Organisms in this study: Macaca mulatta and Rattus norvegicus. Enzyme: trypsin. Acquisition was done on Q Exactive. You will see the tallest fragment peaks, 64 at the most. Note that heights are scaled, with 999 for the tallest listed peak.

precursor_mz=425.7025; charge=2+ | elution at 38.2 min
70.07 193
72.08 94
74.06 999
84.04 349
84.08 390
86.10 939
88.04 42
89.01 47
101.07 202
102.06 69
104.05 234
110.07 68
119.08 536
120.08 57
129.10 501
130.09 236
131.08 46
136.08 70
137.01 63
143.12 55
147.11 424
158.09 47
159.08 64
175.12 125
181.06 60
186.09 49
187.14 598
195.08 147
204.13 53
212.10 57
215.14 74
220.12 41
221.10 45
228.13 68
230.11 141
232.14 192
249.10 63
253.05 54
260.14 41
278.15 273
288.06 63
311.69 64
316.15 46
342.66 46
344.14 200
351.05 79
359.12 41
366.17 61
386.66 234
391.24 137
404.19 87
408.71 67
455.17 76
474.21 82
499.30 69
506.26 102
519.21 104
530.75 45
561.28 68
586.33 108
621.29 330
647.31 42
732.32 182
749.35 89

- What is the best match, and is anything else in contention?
  1) TQDDLMK - 99%

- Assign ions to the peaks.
  a1 (74.06) | imm(Q-NH3) (84.04) | imm(K-NH3) (84.08) | imm(L/I) (86.10) | imm(D) (88.04) | imm(Q) (101.07) | imm(M) (104.05) | y1-H2O (129.10) | y1-NH3 (130.09) | y1 (147.11) | b2-H2O (212.10) | b2 (230.11) | y2-H2O (260.14) | y2 (278.15) | int. DDL (344.14) | int. QDD (359.12) | y6-H2O²⁺ (366.17) | y3 (391.24) | y4 (506.26) | y5 (621.29) | y6-NH3 (732.32) | y6 (749.35)

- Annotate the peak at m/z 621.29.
  The ion observed at m/z 621.29 is y5. It represents the last 5 residues (DDLMK), charge 1+.